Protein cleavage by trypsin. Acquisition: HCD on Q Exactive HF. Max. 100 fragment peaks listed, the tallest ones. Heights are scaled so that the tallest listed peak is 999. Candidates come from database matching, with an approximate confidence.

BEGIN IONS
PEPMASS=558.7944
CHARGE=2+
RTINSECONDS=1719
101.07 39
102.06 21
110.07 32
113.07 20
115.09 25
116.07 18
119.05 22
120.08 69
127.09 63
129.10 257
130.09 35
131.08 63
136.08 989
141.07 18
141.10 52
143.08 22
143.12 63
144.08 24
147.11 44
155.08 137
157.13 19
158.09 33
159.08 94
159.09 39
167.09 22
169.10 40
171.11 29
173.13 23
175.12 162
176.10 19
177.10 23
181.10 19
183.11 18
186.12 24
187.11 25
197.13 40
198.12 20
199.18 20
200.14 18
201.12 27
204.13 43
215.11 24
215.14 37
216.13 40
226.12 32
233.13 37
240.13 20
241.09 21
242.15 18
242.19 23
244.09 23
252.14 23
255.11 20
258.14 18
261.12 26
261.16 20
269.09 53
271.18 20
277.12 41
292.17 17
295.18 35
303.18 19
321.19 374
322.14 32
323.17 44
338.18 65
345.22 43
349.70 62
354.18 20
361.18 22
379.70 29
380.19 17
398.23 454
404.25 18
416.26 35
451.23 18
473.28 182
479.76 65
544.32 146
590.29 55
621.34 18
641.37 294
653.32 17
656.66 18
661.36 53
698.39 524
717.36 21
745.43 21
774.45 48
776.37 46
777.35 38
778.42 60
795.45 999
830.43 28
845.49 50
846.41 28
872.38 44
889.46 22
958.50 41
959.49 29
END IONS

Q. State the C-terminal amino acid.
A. That is arginine (R).

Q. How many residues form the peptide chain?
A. Number of residues: 12.

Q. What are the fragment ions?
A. 175.12 is y1 +R; 345.22 is y3 +GI; 416.26 is y4 +A; 473.28 is y5 +G; 544.32 is y6 +A; 641.37 is y7 +P; 321.19 is y7^2; 698.39 is y8 +G; 349.70 is y8^2; 795.45 is y9 +P; 398.23 is y9^2; 958.50 is y10 +Y; 479.76 is y10^2; 159.08 is b2 +SA; 322.14 is b3 +Y; 158.09 is y1-17; 271.18 is y2-17; 778.42 is y9-17; 141.07 is b2-18; 131.08 is a2; 127.09 is internal PG-28; 141.10 is internal PA-28; 143.12 is internal GI-28; 155.08 is internal PG; 169.10 is internal PA; 171.11 is internal GI; 226.12 is internal GPA; 233.13 is internal YP-28; 242.15 is internal AGI; 252.14 is internal PGP; 261.12 is internal YP; 323.17 is internal PGPA; 354.18 is internal PAGAG; 380.19 is internal PGPAG; 451.23 is internal PGPAGA; 136.08 is imm. Y

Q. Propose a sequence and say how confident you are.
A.
#1 SAYPGPAGAGIR - high, 99%